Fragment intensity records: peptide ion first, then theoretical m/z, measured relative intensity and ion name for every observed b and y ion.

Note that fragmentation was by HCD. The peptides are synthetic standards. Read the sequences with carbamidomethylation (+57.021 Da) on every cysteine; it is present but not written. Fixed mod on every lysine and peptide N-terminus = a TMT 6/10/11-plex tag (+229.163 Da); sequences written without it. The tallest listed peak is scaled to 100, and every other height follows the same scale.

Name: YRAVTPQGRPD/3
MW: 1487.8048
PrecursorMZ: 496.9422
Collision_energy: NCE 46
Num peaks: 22
231.098 100 y2
275.171 60 b2++
310.690 14 b3++
335.169 8 y6++
360.224 7 b4++
387.199 6 y3
393.234 42 b1
410.748 35 b5++
444.220 32 y4
459.274 6 b6++
523.303 19 b7++
549.335 7 b2
551.814 12 b8++
572.279 31 y5
620.372 10 b3
669.331 100 y6
719.440 6 b4
770.379 19 y7
820.488 7 b5
869.448 11 y8
940.485 18 y9
1102.621 3 b8

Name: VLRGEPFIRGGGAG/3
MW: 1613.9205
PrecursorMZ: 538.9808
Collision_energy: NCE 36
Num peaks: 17
147.076 13 y2
204.098 3 y3
299.716 22 b3++
328.226 7 b4++
329.239 17 b1
392.748 96 b5++
416.227 31 y9++
441.274 4 b6++
442.323 13 b2
474.242 7 y6
514.808 19 b7++
571.350 14 b8++
587.326 22 y7
643.852 13 y13++
734.394 18 y8
831.447 100 y9
1017.511 14 y11

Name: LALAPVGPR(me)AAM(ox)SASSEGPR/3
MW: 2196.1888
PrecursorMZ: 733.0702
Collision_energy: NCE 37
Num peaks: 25
165.100 15 y3++
175.119 19 y1
272.172 6 y2
329.193 69 y3
343.254 61 b1
414.291 55 b2
458.236 5 y4
469.206 1 y9++
527.375 52 b3
545.268 5 y5
559.866 15 b9++
595.385 2 b10++
598.413 100 b4
632.300 8 y6
695.465 5 b5
703.337 25 y7
790.369 7 y8
794.534 25 b6
800.399 4 y16++
851.555 16 b7
892.460 3 y18++
927.978 6 y19++
963.519 3 b18++
1012.046 3 b19++
1079.479 3 y11

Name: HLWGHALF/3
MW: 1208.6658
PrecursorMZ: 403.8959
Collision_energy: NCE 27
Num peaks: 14
166.086 19 y1
184.118 3 b1++
279.170 5 y2
333.700 1 b3++
362.211 2 b4++
367.229 18 b1
430.740 100 b5++
466.259 53 b6++
480.313 7 b2
522.801 2 b7++
544.288 2 y5
666.393 6 b3
723.414 16 b4
730.367 2 y6

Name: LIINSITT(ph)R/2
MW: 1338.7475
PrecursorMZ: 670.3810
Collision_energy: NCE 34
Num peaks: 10
175.119 76 y1
343.254 100 b1
456.338 64 b2
569.422 34 b3
657.297 3 y5
683.465 27 b4
770.497 45 b5
883.581 31 b6
984.629 13 b7
997.508 2 y8

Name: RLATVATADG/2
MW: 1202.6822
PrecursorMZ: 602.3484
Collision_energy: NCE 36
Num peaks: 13
191.066 25 y2
262.103 6 y3
363.151 3 y4
385.758 17 b5++
421.276 50 b6++
471.800 62 b7++
507.319 23 b8++
564.832 100 b9++
671.440 5 b4
770.509 13 b5
841.546 18 b6
942.593 11 b7
1013.630 3 b8

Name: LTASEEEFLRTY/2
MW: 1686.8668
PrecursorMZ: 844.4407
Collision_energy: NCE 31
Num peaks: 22
182.081 5 y1
283.129 17 y2
343.254 91 b1
439.230 12 y3
444.302 42 b2
515.339 31 b3
552.314 9 y4
602.371 20 b4
699.382 45 y5
703.380 100 b10++
731.414 51 b5
753.904 32 b11++
828.425 38 y6
860.456 52 b6
957.468 27 y7
989.499 79 b7
1086.510 9 y8
1136.567 39 b8
1173.542 27 y9
1244.579 33 y10
1249.651 15 b9
1345.627 83 y11